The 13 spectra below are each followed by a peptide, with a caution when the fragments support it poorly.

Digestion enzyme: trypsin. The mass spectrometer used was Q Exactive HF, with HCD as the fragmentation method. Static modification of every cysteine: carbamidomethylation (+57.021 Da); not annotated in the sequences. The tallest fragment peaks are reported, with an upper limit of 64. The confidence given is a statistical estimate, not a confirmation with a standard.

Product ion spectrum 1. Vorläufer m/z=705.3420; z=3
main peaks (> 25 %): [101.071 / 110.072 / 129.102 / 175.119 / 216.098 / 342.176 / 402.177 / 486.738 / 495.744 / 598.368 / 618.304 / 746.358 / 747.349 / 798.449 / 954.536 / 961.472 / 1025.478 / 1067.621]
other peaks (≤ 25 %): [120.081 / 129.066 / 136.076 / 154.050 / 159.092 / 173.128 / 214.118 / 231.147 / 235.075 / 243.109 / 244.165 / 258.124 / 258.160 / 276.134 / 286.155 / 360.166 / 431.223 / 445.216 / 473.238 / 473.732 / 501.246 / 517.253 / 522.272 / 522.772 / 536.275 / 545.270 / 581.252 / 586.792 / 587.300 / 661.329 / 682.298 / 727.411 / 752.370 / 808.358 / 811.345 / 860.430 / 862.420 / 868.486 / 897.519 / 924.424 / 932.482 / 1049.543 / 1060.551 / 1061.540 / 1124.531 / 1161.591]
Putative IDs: {"KFQYGQHTVTLETGM(+15.99)MAR": "70%", "KFQYGQHTVTLETGMM(+15.99)AR": "25%"}
Measured neutral mass: 2113.004 Da
Ion assignments under the best match:
  175.119 y_1+
  581.252 y_5+
  682.298 y_6+
  811.345 y_7+
  924.424 y_8+
  1025.478 y_9+
  1124.531 y_10+
  752.370 b_6+
  445.216 b_7++
  495.744 b_8++
  545.270 b_9++
  360.166 y_3-NH3+
  517.253 y_5-CH4SO+
  618.304 y_6-CH4SO+
  860.430 y_8-CH4SO+
  961.472 y_9-CH4SO+
  1161.591 y_11-CH4SO+
  258.160 b_2-H2O+
  486.738 b_8-H2O++
  536.275 b_9-H2O++
  586.792 b_10-H2O++
  101.071 Q immonium
  110.072 H immonium
  120.081 F immonium
  136.076 Y immonium

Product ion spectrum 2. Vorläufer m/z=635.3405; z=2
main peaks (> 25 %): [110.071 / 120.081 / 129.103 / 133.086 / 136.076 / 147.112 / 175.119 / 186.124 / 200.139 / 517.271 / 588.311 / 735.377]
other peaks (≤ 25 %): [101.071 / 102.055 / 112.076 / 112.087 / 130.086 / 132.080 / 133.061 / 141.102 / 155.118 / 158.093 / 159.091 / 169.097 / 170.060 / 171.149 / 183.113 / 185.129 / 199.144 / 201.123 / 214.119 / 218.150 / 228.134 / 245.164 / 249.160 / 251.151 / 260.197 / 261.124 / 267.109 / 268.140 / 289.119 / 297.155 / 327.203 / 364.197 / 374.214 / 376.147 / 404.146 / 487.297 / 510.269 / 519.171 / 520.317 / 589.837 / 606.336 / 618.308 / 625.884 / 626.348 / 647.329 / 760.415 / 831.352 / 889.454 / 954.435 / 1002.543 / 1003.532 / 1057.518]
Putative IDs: {"(-17.03)-QRLEICIGAAR": "90%"}
Chemical formula: C53H92N18O16S | Matched intensity: 18% | Measured neutral mass: 1268.666 Da
Ion assignments:
  175.119 y_1+
  374.214 y_4+
  487.297 y_5+
  647.329 y_6+
  760.415 y_7+
  889.454 y_8+
  1002.543 y_9+
  268.140 b_2+
  510.269 b_4+
  158.093 y_1-NH3+
  364.197 b_3-NH3+
  101.071 Q immonium
  102.055 E immonium
  112.087 R-NH3 immonium

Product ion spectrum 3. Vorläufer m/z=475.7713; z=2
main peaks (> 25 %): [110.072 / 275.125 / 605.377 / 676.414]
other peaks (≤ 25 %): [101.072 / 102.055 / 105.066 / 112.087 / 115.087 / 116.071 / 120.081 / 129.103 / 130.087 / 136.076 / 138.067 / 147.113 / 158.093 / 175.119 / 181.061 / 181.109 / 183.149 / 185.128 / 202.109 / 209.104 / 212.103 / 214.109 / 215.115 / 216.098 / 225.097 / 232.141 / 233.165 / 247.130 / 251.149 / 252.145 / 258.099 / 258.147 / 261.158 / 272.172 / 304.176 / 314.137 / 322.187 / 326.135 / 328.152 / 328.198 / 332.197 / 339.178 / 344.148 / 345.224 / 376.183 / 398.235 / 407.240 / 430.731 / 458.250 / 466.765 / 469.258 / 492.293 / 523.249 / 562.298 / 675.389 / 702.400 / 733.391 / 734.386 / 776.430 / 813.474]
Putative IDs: {"HHALFLGR": "99%"}
Chemical formula: C44H67N15O9 | Matched intensity: 71% | Measured neutral mass: 949.528 Da
Ion assignments:
  175.119 y_1+
  232.141 y_2+
  345.224 y_3+
  492.293 y_4+
  605.377 y_5+
  676.414 y_6+
  813.474 y_7+
  407.240 y_7++
  275.125 b_2+
  158.093 y_1-NH3+
  215.115 y_2-NH3+
  328.198 y_3-NH3+
  328.152 b_3-H2O+
  247.130 a_2+
  466.765 precursor-H2O++
  181.109 int(HA-CO)
  185.128 int(AL)
  209.104 int(HA)
  233.165 int(LF-CO)
  261.158 int(LF)
  322.187 int(HAL)
  332.197 int(ALF)
  469.258 int(HALF)
  110.072 H immonium
  112.087 R-NH3 immonium
  120.081 F immonium

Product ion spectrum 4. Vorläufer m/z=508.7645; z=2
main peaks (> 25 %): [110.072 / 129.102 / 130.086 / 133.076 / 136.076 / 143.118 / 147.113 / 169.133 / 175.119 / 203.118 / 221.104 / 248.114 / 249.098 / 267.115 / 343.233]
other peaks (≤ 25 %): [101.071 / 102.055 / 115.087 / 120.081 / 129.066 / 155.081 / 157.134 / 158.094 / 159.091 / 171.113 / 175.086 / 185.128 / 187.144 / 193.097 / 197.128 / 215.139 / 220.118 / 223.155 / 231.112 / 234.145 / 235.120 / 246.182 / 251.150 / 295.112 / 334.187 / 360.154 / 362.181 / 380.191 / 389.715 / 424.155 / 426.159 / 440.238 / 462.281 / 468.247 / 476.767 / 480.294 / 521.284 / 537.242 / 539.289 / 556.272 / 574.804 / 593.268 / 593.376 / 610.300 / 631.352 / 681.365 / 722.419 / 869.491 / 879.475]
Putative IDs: {"M(+15.99)FEIHPVK": "99%"}
Chemical formula: C47H73N11O12S | Matched intensity: 47% | Measured neutral mass: 1015.514 Da
Ion assignments:
  147.113 y_1+
  246.182 y_2+
  343.233 y_3+
  480.294 y_4+
  593.376 y_5+
  722.419 y_6+
  869.491 y_7+
  295.112 b_2+
  424.155 b_3+
  537.242 b_4+
  129.102 y_1-H2O+
  130.086 y_1-NH3+
  462.281 y_4-H2O+
  231.112 b_2-CH4SO+
  360.154 b_3-CH4SO+
  610.300 b_5-CH4SO+
  267.115 a_2+
  476.767 precursor-CH4SO++
  334.187 int(HPV)
  362.181 int(EIH-H2O)
  380.191 int(EIH)
  102.055 E immonium
  110.072 H immonium
  120.081 F immonium

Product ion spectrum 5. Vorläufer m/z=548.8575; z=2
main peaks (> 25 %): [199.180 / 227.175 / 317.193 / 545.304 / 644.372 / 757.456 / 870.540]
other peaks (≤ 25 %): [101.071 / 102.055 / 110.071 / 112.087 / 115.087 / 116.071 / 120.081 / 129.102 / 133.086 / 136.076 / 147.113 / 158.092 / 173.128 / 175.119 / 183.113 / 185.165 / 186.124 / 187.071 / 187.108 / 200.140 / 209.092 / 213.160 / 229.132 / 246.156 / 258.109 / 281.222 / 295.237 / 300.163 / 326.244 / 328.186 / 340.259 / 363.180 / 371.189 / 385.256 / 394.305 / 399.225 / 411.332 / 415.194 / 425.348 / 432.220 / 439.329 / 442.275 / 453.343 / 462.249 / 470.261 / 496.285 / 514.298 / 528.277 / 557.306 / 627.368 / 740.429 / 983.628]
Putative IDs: {"LILLVLDAAR": "99%"}
Chemical formula: C51H93N13O13 | Matched intensity: 90% | Measured neutral mass: 1095.700 Da
Ion assignments:
  175.119 y_1+
  246.156 y_2+
  317.193 y_3+
  432.220 y_4+
  545.304 y_5+
  644.372 y_6+
  757.456 y_7+
  870.540 y_8+
  983.628 y_9+
  227.175 b_2+
  340.259 b_3+
  453.343 b_4+
  158.092 y_1-NH3+
  229.132 y_2-NH3+
  300.163 y_3-NH3+
  415.194 y_4-NH3+
  528.277 y_5-NH3+
  740.429 y_7-NH3+
  199.180 a_2+
  425.348 a_4+
  185.165 int(LV-CO)
  187.071 int(DA)
  213.160 int(LV)
  258.109 int(DAA)
  326.244 int(LLV)
  328.186 int(VLD)
  399.225 int(VLDA)
  439.329 int(ILLV)
  112.087 R-NH3 immonium

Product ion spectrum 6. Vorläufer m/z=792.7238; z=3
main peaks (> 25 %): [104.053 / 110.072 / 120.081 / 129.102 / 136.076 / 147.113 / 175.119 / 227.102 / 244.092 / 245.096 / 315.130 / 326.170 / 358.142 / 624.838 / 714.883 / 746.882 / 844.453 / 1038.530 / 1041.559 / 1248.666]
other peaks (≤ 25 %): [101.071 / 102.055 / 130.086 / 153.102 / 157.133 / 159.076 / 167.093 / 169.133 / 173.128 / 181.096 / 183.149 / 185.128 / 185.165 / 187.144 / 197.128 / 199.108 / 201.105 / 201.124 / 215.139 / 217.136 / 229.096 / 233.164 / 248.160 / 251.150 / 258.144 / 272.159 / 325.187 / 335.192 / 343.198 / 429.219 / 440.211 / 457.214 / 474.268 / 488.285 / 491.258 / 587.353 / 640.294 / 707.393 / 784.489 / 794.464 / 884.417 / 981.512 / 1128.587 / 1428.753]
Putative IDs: {"MPEVNEAIPM(+15.99)PLGHGALEIGER": "90%"}
Chemical formula: C102H166N28O33S2 | Matched intensity: 46% | Measured neutral mass: 2375.150 Da
Ion assignments:
  175.119 y_1+
  181.096 y_3++
  474.268 y_4+
  844.453 y_8+
  981.512 y_9+
  491.258 y_9++
  1038.530 y_10+
  1248.666 y_12+
  624.838 y_12++
  746.882 y_14++
  358.142 b_3+
  457.214 b_4+
  884.417 b_8+
  1428.753 y_14-CH4SO+
  714.883 y_14-CH4SO++
  201.105 a_2+
  429.219 a_4+
  315.130 int(NEA)
  326.170 int(PEV)
  440.211 int(PEVN)
  640.294 int(PEVNEA)
  102.055 E immonium
  104.053 M immonium
  110.072 H immonium

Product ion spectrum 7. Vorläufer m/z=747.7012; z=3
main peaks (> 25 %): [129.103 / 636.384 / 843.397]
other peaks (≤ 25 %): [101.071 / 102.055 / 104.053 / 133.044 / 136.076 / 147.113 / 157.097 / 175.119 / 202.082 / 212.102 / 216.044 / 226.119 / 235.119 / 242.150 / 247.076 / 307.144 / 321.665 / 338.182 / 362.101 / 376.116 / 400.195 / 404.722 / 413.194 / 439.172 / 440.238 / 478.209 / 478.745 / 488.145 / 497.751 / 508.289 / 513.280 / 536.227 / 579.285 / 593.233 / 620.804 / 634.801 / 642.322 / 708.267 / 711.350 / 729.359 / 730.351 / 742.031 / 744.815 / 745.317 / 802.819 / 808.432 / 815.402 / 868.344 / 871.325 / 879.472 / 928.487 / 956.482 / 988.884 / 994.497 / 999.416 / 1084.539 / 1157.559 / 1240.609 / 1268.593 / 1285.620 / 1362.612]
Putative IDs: {"RQDIESNLQYDAGDKGIYR": "99%"}
Chemical formula: C95H149N29O34 | Matched intensity: 59% | Measured neutral mass: 2240.082 Da
Ion assignments:
  175.119 y_1+
  338.182 y_2+
  508.289 y_4+
  636.384 y_5+
  808.432 y_7+
  404.722 y_7++
  879.472 y_8+
  440.238 y_8++
  994.497 y_9+
  497.751 y_9++
  1157.559 y_10+
  579.285 y_10++
  1285.620 y_11+
  400.195 b_3+
  513.280 b_4+
  642.322 b_5+
  321.665 b_5++
  729.359 b_6+
  843.397 b_7+
  956.482 b_8+
  478.745 b_8++
  1084.539 b_9+
  1268.593 y_11-NH3+
  634.801 y_11-NH3++
  711.350 b_6-H2O+
  413.194 b_7-H2O++
  815.402 a_7+
  928.487 a_8+
  742.031 precursor-NH3+++
  202.082 int(SN)
  242.150 int(LQ)
  101.071 Q immonium
  102.055 E immonium
  136.076 Y immonium

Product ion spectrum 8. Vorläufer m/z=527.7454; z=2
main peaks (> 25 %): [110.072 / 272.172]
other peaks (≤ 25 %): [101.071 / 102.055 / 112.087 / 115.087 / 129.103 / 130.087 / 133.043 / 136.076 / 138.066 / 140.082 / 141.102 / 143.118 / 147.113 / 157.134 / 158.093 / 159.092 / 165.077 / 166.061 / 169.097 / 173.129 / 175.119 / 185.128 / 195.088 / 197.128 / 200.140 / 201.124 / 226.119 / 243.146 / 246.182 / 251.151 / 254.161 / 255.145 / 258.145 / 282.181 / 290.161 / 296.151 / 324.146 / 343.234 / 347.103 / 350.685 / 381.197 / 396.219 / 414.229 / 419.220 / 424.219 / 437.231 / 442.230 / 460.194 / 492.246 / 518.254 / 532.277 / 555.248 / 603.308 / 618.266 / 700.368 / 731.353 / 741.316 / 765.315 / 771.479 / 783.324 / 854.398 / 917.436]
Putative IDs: {"HWLCADPR": "99%"}
Chemical formula: C46H67N15O12S | Matched intensity: 64% | Measured neutral mass: 1053.476 Da
Ion assignments:
  175.119 y_1+
  272.172 y_2+
  618.266 y_5+
  731.353 y_6+
  917.436 y_7+
  324.146 b_2+
  437.231 b_3+
  783.324 b_6+
  158.093 y_1-NH3+
  254.161 y_2-H2O+
  255.145 y_2-NH3+
  419.220 b_3-H2O+
  765.315 b_6-H2O+
  296.151 a_2+
  347.103 int(CAD)
  110.072 H immonium
  112.087 R-NH3 immonium
  133.043 C(cam) immonium
  159.092 W immonium

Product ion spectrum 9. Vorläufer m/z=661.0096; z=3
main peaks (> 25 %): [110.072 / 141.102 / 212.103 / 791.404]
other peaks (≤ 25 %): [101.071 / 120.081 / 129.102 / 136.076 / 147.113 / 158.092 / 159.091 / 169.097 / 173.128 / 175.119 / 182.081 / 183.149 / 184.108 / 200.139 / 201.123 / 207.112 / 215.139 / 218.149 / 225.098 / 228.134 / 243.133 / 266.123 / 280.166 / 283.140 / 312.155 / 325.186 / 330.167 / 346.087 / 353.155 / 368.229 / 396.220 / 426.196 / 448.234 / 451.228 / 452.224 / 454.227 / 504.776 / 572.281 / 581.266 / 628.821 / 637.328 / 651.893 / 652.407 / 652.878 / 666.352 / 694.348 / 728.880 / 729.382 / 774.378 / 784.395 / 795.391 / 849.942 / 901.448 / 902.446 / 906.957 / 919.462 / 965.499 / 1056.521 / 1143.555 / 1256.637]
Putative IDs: {"APNIESIISHQPLEYNR": "99%"}
Chemical formula: C87H137N25O28 | Matched intensity: 82% | Measured neutral mass: 1980.007 Da
Ion assignments:
  175.119 y_1+
  452.224 y_3+
  581.266 y_4+
  694.348 y_5+
  791.404 y_6+
  919.462 y_7+
  1056.521 y_8+
  1143.555 y_9+
  572.281 y_9++
  1256.637 y_10+
  628.821 y_10++
  728.880 y_12++
  849.942 y_14++
  906.957 y_15++
  637.328 y_16+++
  169.097 b_2+
  283.140 b_3+
  396.220 b_4+
  158.092 y_1-NH3+
  774.378 y_6-NH3+
  901.448 y_7-H2O+
  451.228 y_7-H2O++
  784.395 y_13-H2O++
  141.102 a_2+
  368.229 a_4+
  173.128 int(SI-CO)
  184.108 int(PN-CO)
  200.139 int(NI-CO)
  201.123 int(SI)
  212.103 int(PN)
  215.139 int(IE-CO)
  225.098 int(SH)
  228.134 int(NI)
  243.133 int(IE)
  266.123 int(HQ)
  312.155 int(IES-H2O)
  325.186 int(PNI)
  330.167 int(IES)
  353.155 int(SHQ)
  454.227 int(PNIE)
  101.071 Q immonium
  110.072 H immonium
  136.076 Y immonium
  729.382 y_12++ M+1

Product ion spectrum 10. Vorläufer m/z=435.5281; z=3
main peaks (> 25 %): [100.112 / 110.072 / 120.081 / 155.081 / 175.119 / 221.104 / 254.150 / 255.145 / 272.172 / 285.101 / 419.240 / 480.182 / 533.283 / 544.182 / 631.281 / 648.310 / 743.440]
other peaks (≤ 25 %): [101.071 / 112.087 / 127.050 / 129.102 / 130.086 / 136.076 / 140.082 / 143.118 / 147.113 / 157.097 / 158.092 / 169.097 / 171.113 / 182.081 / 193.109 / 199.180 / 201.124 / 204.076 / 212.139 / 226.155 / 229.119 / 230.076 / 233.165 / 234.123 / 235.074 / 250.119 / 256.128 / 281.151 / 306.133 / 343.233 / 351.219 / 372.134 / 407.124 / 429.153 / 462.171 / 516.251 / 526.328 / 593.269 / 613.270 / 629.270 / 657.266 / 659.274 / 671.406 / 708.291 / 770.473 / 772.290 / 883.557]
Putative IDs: {"HM(+15.99)SGDIDNFPR": "99%"}
Chemical formula: C54H81N17O19S | Matched intensity: 64% | Measured neutral mass: 1303.562 Da
Ion assignments:
  175.119 y_1+
  272.172 y_2+
  419.240 y_3+
  533.283 y_4+
  648.310 y_5+
  285.101 b_2+
  372.134 b_3+
  429.153 b_4+
  544.182 b_5+
  657.266 b_6+
  772.290 b_7+
  158.092 y_1-NH3+
  255.145 y_2-NH3+
  516.251 y_4-NH3+
  631.281 y_5-NH3+
  221.104 b_2-CH4SO+
  480.182 b_5-CH4SO+
  593.269 b_6-CH4SO+
  708.291 b_7-CH4SO+
  629.270 a_6+
  201.124 int(DI-CO)
  229.119 int(DI)
  230.076 int(DN)
  235.074 int(M(+15.99)S)
  407.124 int(M(+15.99)SGD)
  110.072 H immonium
  112.087 R-NH3 immonium
  120.081 F immonium

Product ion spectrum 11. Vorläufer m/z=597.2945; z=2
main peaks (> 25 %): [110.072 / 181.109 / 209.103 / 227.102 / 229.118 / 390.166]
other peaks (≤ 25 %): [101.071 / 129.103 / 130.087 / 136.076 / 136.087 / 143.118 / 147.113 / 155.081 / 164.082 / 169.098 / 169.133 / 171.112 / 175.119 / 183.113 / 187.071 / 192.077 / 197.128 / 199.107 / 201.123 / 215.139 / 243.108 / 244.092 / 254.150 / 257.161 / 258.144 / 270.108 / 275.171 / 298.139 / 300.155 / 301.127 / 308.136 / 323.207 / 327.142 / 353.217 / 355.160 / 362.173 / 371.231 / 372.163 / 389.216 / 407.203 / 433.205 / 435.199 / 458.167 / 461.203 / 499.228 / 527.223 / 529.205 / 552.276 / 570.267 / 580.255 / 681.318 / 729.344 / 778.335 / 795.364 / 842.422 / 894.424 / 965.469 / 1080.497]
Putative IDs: {"IDAVNEYNQK": "99%"}
Chemical formula: C51H80N14O19 | Matched intensity: 31% | Measured neutral mass: 1192.574 Da
Ion assignments:
  147.113 y_1+
  275.171 y_2+
  389.216 y_3+
  552.276 y_4+
  681.318 y_5+
  795.364 y_6+
  894.424 y_7+
  965.469 y_8+
  1080.497 y_9+
  229.118 b_2+
  300.155 b_3+
  129.103 y_1-H2O+
  130.087 y_1-NH3+
  257.161 y_2-H2O+
  258.144 y_2-NH3+
  778.335 y_6-NH3+
  201.123 a_2+
  101.071 Q immonium
  136.076 Y immonium

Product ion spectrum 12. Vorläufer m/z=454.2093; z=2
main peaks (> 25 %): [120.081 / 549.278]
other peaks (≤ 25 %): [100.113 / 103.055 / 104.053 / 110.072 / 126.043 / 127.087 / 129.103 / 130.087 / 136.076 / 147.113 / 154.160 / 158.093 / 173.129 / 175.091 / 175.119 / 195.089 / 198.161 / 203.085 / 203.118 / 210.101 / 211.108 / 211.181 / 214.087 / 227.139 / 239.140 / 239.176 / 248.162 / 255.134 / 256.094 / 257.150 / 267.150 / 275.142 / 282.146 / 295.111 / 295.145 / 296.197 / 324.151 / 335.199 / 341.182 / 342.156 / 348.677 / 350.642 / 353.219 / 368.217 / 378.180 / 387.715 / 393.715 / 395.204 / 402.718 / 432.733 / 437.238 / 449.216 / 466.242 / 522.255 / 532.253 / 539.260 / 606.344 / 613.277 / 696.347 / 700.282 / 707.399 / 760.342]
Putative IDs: {"FFM(+15.99)AGYR": "99%"}
Chemical formula: C43H58N10O10S | Matched intensity: 53% | Measured neutral mass: 906.404 Da
Ion assignments:
  175.119 y_1+
  395.204 y_3+
  466.242 y_4+
  613.277 y_5+
  760.342 y_6+
  295.145 b_2+
  158.093 y_1-NH3+
  378.180 y_3-NH3+
  449.216 y_4-NH3+
  549.278 y_5-CH4SO+
  696.347 y_6-CH4SO+
  267.150 a_2+
  295.111 int(FM(+15.99))
  104.053 M immonium
  120.081 F immonium
  136.076 Y immonium

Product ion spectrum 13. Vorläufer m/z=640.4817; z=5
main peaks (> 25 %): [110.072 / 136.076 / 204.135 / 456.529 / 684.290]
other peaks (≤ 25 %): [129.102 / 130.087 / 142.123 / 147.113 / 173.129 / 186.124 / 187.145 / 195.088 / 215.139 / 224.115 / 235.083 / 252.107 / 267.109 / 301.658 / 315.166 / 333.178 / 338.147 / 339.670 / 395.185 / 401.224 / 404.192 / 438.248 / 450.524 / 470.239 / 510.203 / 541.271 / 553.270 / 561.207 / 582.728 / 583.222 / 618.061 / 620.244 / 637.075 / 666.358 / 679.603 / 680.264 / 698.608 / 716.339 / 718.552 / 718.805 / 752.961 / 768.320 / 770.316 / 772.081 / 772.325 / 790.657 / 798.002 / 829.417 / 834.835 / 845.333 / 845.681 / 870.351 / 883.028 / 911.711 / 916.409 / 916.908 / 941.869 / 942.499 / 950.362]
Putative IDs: {"LTNHSLYLYGHCAEGDCREDEHAHEGK": "99%"}
Chemical formula: C133H196N42O47S2 | Matched intensity: 79% | Measured neutral mass: 3197.372 Da
Ion assignments:
  147.113 y_1+
  204.135 y_2+
  333.178 y_3+
  470.239 y_4+
  541.271 y_5+
  339.670 y_6++
  404.192 y_7++
  684.290 y_11++
  456.529 y_11+++
  770.316 y_13++
  834.835 y_14++
  870.351 y_15++
  950.362 y_16++
  679.603 y_17+++
  698.608 y_18+++
  752.961 y_19+++
  790.657 y_20+++
  911.711 y_23+++
  215.139 b_2+
  553.270 b_5+
  666.358 b_6+
  829.417 b_7+
  942.499 b_8+
  916.409 b_16++
  798.002 b_20+++
  129.102 y_1-H2O+
  130.087 y_1-NH3+
  186.124 y_2-H2O+
  315.166 y_3-H2O+
  395.185 y_7-H2O++
  941.869 y_16-NH3++
  187.145 a_2+
  637.075 precursor-NH3^5
  195.088 int(GH)
  224.115 int(NH-CO)
  252.107 int(NH)
  267.109 int(EH)
  338.147 int(EHA)
  561.207 int(DCRE)
  110.072 H immonium
  136.076 Y immonium
  916.908 b_16++ M+1